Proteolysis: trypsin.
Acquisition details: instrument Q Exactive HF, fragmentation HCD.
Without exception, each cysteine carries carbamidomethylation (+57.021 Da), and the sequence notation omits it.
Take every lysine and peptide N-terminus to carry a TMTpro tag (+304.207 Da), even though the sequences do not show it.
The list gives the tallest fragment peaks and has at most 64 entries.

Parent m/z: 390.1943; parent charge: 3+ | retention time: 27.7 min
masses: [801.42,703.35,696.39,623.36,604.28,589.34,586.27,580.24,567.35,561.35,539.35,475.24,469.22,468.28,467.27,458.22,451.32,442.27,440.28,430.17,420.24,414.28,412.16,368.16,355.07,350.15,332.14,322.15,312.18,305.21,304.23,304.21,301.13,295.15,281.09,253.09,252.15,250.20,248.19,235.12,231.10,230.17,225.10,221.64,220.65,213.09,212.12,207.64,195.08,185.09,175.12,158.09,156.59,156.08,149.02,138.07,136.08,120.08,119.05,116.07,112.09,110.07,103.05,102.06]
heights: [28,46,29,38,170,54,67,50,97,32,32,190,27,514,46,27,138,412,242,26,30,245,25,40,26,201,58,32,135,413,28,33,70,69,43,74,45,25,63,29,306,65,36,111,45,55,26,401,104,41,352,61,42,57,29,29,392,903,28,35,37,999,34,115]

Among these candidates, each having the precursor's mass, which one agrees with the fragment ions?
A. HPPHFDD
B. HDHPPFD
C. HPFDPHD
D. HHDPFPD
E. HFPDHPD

Result: E, HFPDHPD. Match counts for b and y ions: 2 for A, 2 for B, 4 for C, 3 for D and 7 for E.

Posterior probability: 85%
Fragment matches:
110.07 immonium H
120.08 immonium F
305.21 cleaved tag
442.27 b1
231.10 y2
414.28 a1
350.15 y3-H2O
221.64 b1^2
253.09 DH internal
213.09 y2-H2O
589.34 b2
580.24 y5
368.16 y3
225.10 DH-CO internal
561.35 a2
235.12 HP internal
801.42 b4